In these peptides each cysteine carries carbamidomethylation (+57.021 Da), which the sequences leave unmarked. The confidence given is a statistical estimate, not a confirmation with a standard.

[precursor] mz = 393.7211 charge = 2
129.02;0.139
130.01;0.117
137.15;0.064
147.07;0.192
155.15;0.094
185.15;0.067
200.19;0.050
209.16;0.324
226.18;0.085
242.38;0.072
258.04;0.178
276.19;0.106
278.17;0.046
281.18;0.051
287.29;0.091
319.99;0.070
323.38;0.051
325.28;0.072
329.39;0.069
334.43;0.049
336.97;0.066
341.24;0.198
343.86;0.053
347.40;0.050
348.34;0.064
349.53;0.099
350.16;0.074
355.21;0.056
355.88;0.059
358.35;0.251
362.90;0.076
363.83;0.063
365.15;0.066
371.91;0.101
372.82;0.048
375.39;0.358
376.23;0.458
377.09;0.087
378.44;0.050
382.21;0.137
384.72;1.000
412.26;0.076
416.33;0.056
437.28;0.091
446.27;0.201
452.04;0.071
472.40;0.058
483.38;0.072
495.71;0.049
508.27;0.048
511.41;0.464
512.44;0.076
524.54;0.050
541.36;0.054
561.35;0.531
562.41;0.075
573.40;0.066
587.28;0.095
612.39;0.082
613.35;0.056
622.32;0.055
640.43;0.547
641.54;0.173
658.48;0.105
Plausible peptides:
- [Delta:H(2)C(2)]-AKDAVEK | 80%
- something else | 20%
Precursor neutral mass: 785.428 Da
Marked peaks:
y1	147.07
b2-17	209.16
b2	226.18
y2	276.19
b3	341.24
y3-17	358.35
y3	375.39
prec-18(2+)	384.72
b4	412.26
y4	446.27
a5	483.38
b5	511.41
b5 M+1	512.44
y5	561.35
y5 M+1	562.41
a6	612.39
b6-18	622.32
b6	640.43
b6 M+1	641.54

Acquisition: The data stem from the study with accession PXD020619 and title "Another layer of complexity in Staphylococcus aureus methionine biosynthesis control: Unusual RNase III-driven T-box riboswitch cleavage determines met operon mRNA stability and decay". Sample species: Staphylococcus aureus subsp. aureus str. Newman. enzyme=trypsin. Fragment ions were generated by CID. The fragment scans are low resolution (about ±0.5 m/z).